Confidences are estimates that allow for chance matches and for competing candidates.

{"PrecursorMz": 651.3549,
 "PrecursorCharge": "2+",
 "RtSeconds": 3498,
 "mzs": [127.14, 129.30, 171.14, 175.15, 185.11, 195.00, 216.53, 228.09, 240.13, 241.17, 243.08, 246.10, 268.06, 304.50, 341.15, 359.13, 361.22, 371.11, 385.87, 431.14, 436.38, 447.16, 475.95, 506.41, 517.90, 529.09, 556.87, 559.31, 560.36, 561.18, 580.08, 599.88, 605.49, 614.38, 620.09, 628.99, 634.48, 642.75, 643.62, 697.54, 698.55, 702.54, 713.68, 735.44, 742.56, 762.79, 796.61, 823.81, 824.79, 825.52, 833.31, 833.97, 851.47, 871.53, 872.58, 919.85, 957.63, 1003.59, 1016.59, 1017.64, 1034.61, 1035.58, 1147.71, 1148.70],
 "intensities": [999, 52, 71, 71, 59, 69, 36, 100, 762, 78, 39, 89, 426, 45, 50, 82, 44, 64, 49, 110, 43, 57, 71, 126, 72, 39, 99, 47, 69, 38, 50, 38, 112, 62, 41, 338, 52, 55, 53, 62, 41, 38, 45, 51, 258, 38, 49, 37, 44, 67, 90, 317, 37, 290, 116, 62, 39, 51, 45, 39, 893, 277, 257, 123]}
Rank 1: [Carbamidomethyl]-PLYEHVFLAR
Confidence in the match: likely, 75%
Measured neutral mass: 1300.695 Da
Fragment matches: [(175.15, "y(1)"), (246.10, "y(2)"), (359.13, "y(3)"), (506.41, "y(4)"), (605.49, "y(5)"), (742.56, "y(6)"), (871.53, "y(7)"), (436.38, "y(7)^2"), (1034.61, "y(8)"), (517.90, "y(8)^2"), (1147.71, "y(9)"), (268.06, "b(2)"), (431.14, "b(3)"), (560.36, "b(4)"), (697.54, "b(5)"), (796.61, "b(6)"), (228.09, "y(2)-H2O"), (1016.59, "y(8)-H2O"), (127.14, "a(1)"), (240.13, "a(2)"), (872.58, "y(7) iso1"), (1035.58, "y(8) iso1"), (1148.70, "y(9) iso1")]

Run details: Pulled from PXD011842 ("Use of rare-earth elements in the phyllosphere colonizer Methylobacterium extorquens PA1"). The sample was prepared from Methylorubrum extorquens PA1. Protease used: trypsin. Instrument and fragmentation method: Orbitrap Fusion, HCD. Low-resolution MS/MS; allow 0.5 m/z on fragment masses.